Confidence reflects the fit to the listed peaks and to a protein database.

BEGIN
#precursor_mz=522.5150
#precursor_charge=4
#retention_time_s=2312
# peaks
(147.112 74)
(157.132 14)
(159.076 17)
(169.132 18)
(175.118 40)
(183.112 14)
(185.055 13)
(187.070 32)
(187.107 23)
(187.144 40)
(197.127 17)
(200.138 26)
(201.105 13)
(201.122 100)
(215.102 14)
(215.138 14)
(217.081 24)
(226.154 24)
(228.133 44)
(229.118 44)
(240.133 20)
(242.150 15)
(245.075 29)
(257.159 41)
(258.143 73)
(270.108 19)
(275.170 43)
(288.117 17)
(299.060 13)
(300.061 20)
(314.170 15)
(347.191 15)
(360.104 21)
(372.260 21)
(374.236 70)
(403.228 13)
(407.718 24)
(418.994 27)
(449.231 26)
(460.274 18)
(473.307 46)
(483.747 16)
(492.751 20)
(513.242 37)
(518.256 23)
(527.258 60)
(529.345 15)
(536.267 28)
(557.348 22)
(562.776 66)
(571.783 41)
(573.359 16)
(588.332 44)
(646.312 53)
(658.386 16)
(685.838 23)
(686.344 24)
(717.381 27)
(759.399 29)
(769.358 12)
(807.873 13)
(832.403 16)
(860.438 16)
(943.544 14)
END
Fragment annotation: 147.112: y1, 257.159: y2-H2O, 258.143: y2-NH3, 275.170: y2, 314.170: internal DVV, 360.104: internal DED, 374.236: y3, 449.231: b9++, 473.307: y4, 483.747: b10-H2O++, 492.751: b10++, 518.256: prec-NH3++++, 527.258: b11-H2O++, 536.267: b11++, 562.776: b12-H2O++, 571.783: b12++, 588.332: y5, 685.838: b14++, 686.344: b14++ 13C, 717.381: y6, 807.873: b16++, 832.403: y7
Interpretation: KMGVSVASHSSALDEDVVQK, probability 99%
Modified residues: none
Calculated mass: 2086.0365 Da
Mass error: -2.7 ppm
Bonds covered: 11 of 19
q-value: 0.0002
From protein: Translation initiation factor IF-2 (infB, A0A0K2GJQ7)
Location: 23-42
Species: Nitrospira moscoviensis

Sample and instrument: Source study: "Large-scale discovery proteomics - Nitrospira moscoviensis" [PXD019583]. Taxonomy: Nitrospira moscoviensis. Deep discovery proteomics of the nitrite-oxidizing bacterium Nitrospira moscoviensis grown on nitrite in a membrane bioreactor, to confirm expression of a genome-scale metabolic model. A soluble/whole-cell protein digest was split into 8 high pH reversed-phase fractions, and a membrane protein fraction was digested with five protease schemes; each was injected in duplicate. The sample: run type: fraction series; strain: M-1; genome: NZ_CP011801.1; material: cells; medium: NOB mineral salts medium with nitrite; setting: membrane bioreactor, steady state; extract: soluble protein fraction, high pH reversed-phase fractionated; fraction: high pH fraction 3. The digesting enzyme was trypsin. Measured on Q Exactive.